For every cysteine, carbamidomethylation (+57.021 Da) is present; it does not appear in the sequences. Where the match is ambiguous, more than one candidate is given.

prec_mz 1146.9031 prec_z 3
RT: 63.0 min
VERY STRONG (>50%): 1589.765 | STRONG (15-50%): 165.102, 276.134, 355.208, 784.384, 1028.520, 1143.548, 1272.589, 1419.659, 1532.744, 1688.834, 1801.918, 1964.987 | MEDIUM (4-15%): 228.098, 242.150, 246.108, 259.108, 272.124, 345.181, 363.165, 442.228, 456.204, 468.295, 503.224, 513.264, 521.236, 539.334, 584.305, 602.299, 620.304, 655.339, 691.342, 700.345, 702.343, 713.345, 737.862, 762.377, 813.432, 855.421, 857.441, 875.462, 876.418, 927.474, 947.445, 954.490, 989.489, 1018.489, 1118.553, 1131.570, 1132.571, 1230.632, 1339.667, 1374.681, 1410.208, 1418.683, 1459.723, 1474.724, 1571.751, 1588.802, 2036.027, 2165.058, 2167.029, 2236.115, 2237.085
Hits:
1) FQSSAVAALQEAAEAYLVGLFEDTN(deam)LCAIHAK	outside chance
Matched peaks:
ion	m/z
y14	1589.765
y12	1419.659
y15	1688.834
b2	276.134
y16	1801.918
y11	1272.589
y3	355.208
y17	1964.987
y10	1143.548
y9	1028.520
y13	1532.744
y18	2036.027
b3	363.165
b2-NH3	259.108
b6	620.304
b6-H2O	602.299
b8	762.377
y19	2165.058
b5	521.236
y20	2236.115
y5	539.334
y4	468.295
b7	691.342
y26++	1410.208
y8	927.474
b11	1132.571
b5-H2O	503.224
b9	875.462
y25++	1374.681
int. SSA	246.108
int. SSA-H2O	228.098
b15	1474.724
int. LQ	242.150
int. ALQE	442.228
y14-H2O	1571.751
int. EAA	272.124
y27++	1459.723
y20++	1118.553

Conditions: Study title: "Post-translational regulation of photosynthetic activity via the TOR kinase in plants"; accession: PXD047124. The sample analysed here came from Nicotiana benthamiana. Sample conditions: material: leaf; treatment: vehicle (DMSO). The protease here was trypsin. Mass spectrometer Q Exactive, fragmentation HCD.